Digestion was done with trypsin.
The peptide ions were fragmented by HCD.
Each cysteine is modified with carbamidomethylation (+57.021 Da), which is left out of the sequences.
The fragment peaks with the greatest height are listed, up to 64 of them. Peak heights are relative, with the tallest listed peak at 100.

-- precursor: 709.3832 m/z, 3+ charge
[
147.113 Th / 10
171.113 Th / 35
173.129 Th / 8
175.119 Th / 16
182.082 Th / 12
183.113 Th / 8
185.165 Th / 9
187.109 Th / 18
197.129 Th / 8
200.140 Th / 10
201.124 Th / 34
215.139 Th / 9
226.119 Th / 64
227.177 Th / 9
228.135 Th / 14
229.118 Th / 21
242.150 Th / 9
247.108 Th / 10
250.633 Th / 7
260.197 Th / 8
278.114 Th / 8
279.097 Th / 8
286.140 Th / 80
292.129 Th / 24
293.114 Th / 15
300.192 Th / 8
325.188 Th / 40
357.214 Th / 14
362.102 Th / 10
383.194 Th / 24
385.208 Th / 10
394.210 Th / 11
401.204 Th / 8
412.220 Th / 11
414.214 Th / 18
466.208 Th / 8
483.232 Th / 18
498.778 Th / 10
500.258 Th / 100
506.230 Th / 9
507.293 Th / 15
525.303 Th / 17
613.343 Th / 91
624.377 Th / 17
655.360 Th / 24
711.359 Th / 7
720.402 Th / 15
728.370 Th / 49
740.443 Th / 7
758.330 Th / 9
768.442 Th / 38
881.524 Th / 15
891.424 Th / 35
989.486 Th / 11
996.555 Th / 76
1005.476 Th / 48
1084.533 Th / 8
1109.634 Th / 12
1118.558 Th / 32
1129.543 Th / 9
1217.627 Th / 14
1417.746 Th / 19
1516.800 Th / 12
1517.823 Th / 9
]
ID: GLDVPQVSLVINYDLPNNR (prob. 0.99)
PTMs: none; Error: +5.2 ppm; Neutral mass: 2125.128 Da; Residues whose order the peaks leave open: G1-L2, P5-Q6, S8-L9, P16-N18
Peak annotations:
500.26	y4
613.34	y5
286.14	b3
226.12	internal-PQ
728.37	y6
1005.48	y8
325.19	internal-VPQ
891.42	y7
171.11	b2
201.12	internal-SL
1118.56	y9
229.12	internal-LD
1417.75	y12
483.23	y4-NH3
187.11	internal-VS
525.30	internal-PQVSL
175.12	y1
228.14	internal-QV
1217.63	y10
357.21	a4
1516.80	y13
412.22	internal-PQVS
385.21	b4
200.14	internal-QV-CO
183.11	internal-SL-H2O
173.13	internal-SL-CO
300.19	internal-VSL
197.13	internal-VP
278.11	internal-NY
279.10	internal-YD
250.63	y4++